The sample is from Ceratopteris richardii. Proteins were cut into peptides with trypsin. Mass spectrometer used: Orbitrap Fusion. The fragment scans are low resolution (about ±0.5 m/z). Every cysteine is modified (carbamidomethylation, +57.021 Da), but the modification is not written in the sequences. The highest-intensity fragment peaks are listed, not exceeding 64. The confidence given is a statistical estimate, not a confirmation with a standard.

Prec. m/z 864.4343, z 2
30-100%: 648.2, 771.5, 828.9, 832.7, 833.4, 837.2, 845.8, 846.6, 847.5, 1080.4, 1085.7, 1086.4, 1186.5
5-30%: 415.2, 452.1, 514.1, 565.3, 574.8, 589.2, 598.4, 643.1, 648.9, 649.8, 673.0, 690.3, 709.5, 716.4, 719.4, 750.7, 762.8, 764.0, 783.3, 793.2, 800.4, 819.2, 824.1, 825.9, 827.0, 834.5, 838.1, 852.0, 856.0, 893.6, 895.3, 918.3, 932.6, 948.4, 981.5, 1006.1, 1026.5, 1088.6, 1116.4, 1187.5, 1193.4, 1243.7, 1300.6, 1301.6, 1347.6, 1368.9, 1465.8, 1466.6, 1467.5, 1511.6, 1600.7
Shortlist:
- GEEILTHDGQPVAYAK (99%)
PTMs: none
Protein: Pullulanase (KP509_33G061600, A0A8T2QRH3)
Measured neutral mass: 1726.854 Da
Order taken from the database: G1-E2, E3-L5, G9-Q10, Y14-K16
Fragment ions:
mz,ion
452.1,y4
648.2,y6
833.4,y8
948.4,y9
1085.7,y10
1186.5,y11
771.5,y14(2+)
895.3,b8
1080.4,b10
589.2,b11(2+)
1347.6,b13
834.5,y8+i
1187.5,y11+i